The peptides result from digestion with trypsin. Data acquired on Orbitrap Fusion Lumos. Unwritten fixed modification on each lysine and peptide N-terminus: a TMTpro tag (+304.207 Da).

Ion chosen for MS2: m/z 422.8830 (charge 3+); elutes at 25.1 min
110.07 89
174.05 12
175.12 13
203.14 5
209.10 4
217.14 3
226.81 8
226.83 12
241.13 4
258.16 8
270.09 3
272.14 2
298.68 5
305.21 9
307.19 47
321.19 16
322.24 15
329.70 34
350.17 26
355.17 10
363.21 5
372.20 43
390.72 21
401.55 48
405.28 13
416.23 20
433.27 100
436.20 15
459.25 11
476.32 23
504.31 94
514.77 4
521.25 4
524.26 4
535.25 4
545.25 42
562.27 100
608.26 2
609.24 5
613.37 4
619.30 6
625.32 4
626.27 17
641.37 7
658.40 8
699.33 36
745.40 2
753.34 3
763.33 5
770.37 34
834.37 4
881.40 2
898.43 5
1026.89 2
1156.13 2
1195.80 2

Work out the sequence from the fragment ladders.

With m/z 422.8830 and charge 3+, the precursor has a neutral mass of 1265.627 Da.

From the C-terminus, the y series, with water plus one proton (19.018) as its origin:
y1 175.12: +156.10 = R
y3 436.20: +261.08 = maybe M(+15.99) + N; order not shown
y4 626.27: +190.07 = W(+3.99)
y5 763.33: +137.06 = H
y6 834.37: +71.04 = A
Final y -> MH+: 432.26 = Q with the terminal +304.21

The b series goes from the N-terminus, and its starting value is a proton (1.007):
b1 433.27: +432.26 = Q with the terminal +304.21
b2 504.31: +71.04 = A
b3 641.37: +137.06 = H

Combined: QAHW(kyn)(261.08 Da)R. These steps give only the mass of each gap.

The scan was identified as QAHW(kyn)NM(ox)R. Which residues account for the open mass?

NM(ox) weighs 261.078, for the gap of 261.08.
The whole peptide comes to 1265.626 Da, against 1265.627 measured.

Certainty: highly likely
Fragment ions: 110.07 imm H, 175.12 y1, 209.10 int. AH, 258.16 y2-CH4SO, 305.21 cleaved tag, 321.19 b3^2+, 372.20 y3-CH4SO, 401.55 precursor-CH4SO^3+, 405.28 a1, 416.23 b4^2+, 433.27 b1, 436.20 y3, 476.32 a2, 504.31 b2, 562.27 y4-CH4SO, 608.26 y4-H2O, 609.24 y4-NH3, 613.37 a3, 626.27 y4, 641.37 b3, 699.33 y5-CH4SO, 763.33 y5, 770.37 y6-CH4SO, 834.37 y6